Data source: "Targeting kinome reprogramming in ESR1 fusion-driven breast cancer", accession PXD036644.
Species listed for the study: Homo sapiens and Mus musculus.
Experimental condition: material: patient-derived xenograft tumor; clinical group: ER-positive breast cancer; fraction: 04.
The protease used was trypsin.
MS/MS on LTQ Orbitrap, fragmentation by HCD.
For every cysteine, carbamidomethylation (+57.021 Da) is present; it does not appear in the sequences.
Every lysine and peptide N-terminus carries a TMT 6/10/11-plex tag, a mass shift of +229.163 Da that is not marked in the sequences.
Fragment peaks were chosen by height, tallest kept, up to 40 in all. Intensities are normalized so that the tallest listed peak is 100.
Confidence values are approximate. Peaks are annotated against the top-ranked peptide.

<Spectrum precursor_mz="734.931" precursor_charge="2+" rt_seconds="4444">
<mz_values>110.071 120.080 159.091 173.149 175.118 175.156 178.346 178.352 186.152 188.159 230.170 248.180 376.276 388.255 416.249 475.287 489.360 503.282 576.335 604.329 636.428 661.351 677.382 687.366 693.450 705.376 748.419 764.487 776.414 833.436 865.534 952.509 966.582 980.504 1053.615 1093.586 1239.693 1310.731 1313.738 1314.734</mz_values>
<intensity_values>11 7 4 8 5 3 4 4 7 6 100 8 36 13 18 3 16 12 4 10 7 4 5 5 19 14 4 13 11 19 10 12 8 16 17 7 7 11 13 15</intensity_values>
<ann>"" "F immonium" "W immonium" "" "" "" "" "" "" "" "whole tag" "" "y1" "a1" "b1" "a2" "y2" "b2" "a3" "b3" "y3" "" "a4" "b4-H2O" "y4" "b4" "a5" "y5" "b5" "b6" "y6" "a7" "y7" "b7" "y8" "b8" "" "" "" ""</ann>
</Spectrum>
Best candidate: WSTTAGFLK
How sure: 99%
Alternative assignments: n/a
Molecular formula: C64[13C]8H111N13[15N]2O17
Theoretical neutral mass: 1467.8491 Da
Bond coverage: 8 of 8
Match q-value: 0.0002
Order not shown by the fragments: none